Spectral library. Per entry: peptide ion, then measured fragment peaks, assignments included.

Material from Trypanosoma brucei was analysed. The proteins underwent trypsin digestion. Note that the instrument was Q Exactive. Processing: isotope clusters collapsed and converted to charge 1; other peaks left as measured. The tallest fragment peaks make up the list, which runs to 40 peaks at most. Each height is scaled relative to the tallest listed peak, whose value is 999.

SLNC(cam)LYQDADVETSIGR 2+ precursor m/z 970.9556
101.072 ; intensité 54 <immonium Q>
129.102 ; intensité 106
132.077 ; intensité 146
136.076 ; intensité 49 <immonium Y>
173.128 ; intensité 201 <a2+>
175.120 ; intensité 49 <y1+>
201.124 ; intensité 106 <b2+>
215.138 ; intensité 39
232.141 ; intensité 175 <y2+>
246.127 ; intensité 58 <internal-C(cam)L-CO>
262.151 ; intensité 52
274.121 ; intensité 40 <internal-C(cam)L>
275.082 ; intensité 205 <internal-NC(cam)>
297.153 ; intensité 75 <b3-H2O+>
315.093 ; intensité 76
315.166 ; intensité 82 <b3+>
332.193 ; intensité 59
345.225 ; intensité 80 <y3+>
384.188 ; intensité 78
386.129 ; intensité 63
388.165 ; intensité 229 <internal-LNC(cam)>
432.255 ; intensité 96 <y4+>
462.233 ; intensité 86
475.194 ; intensité 158 <b4+>
499.212 ; intensité 52
533.303 ; intensité 170 <y5+>
544.261 ; intensité 422
634.282 ; intensité 81
662.345 ; intensité 246 <y6+>
761.417 ; intensité 278 <y7+>
876.436 ; intensité 138 <y8+>
907.465 ; intensité 70
947.483 ; intensité 522 <y9+>
1062.506 ; intensité 647 <y10+>
1173.542 ; intensité 112 <y11-NH3+>
1190.559 ; intensité 486 <y11+>
1191.580 ; intensité 285
1353.628 ; intensité 999 <y12+>
1466.693 ; intensité 270 <y13+>
1584.724 ; intensité 39
P(correct): 99%